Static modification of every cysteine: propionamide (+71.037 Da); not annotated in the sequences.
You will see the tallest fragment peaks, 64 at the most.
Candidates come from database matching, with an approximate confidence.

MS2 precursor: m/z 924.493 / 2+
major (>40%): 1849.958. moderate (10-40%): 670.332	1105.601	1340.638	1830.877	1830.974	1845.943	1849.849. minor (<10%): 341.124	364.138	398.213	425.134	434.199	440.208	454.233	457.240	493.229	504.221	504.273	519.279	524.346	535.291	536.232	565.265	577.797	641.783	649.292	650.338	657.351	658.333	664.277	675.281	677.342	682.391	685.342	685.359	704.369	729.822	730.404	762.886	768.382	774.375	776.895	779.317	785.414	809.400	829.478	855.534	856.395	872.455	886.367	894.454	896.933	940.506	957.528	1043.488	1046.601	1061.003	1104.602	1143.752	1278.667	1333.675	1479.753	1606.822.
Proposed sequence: QIQSLCFQVNNLLEK
Assignment confidence: 0.90
Chemical formula: C81H134N22O25S
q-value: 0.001
Precursor neutral mass: 1846.971 Da
Order not shown by the fragments: Q1-I2, Q3-S4, N10-K15
Peak identities:
440.208 → b4-NH3
457.240 → b4
730.404 → y6
829.478 → y7
940.506 → y8-NH3
957.528 → y8
1104.602 → y9
1278.667 → y10
1606.822 → y13

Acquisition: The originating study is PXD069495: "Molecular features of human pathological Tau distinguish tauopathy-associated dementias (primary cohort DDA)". Sample from Homo sapiens. Conditions of this sample: material: cerebral cortex; clinical group: Alzheimer disease; extract: sarkosyl-insoluble fraction. Enzyme used for proteolysis: trypsin. For these measurements the instrument was timsTOF Pro.